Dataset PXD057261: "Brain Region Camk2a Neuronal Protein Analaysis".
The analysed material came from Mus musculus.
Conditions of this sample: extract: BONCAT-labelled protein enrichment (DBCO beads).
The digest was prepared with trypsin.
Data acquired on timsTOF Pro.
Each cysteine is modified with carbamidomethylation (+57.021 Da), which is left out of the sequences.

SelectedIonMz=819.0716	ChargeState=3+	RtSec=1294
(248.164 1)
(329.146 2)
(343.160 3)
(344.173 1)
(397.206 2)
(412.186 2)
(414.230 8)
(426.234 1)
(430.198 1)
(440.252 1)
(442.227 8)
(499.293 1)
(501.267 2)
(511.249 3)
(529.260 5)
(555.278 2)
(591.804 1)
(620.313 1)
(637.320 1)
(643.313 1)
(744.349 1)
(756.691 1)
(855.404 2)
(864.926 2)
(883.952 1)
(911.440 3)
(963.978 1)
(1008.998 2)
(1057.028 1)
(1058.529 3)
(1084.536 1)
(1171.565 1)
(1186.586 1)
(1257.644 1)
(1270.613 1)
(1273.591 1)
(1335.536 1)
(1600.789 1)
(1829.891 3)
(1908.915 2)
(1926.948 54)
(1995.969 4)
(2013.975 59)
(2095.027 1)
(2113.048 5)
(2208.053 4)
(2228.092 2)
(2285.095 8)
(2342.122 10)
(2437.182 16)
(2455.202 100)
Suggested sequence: LGGDVSPTQIDVSQFGSFKEDTK
Confidence: firm, 99%
Modified residues: none | Elemental formula: C107H167N27O39 | Error: +0.6 ppm | Explained intensity: 87% | Source protein: Microtubule-associated protein 1B (Map1b, P14873) | Species: Mus musculus | Observed mass: 2454.193 Da | Stretches of unproven order: D11-V12, G16-F18, K19-D21, T22-K23
Interpreted peaks:
| m/z | ion |
|---|---|
| 248.164 | y2+ |
| 620.313 | y5+ |
| 911.440 | y8+ |
| 1058.529 | y9+ |
| 1186.586 | y10+ |
| 1273.591 | y11+ |
| 744.349 | y13++ |
| 1600.789 | y14+ |
| 864.926 | y15++ |
| 1829.891 | y16+ |
| 1926.948 | y17+ |
| 963.978 | y17++ |
| 2013.975 | y18+ |
| 2113.048 | y19+ |
| 1057.028 | y19++ |
| 2228.092 | y20+ |
| 2285.095 | y21+ |
| 2342.122 | y22+ |
| 1171.565 | y22++ |
| 343.160 | b4+ |
| 442.227 | b5+ |
| 529.260 | b6+ |
| 855.404 | b9+ |
| 2208.053 | b21+ |
| 1908.915 | y17-H2O+ |
| 1995.969 | y18-H2O+ |
| 2095.027 | y19-H2O+ |
| 511.249 | b6-H2O+ |
| 501.267 | a6+ |
| 2455.202 | precursor+ |
| 329.146 | int. GGDV |
| 440.252 | int. PTQI |
| 555.278 | int. PTQID |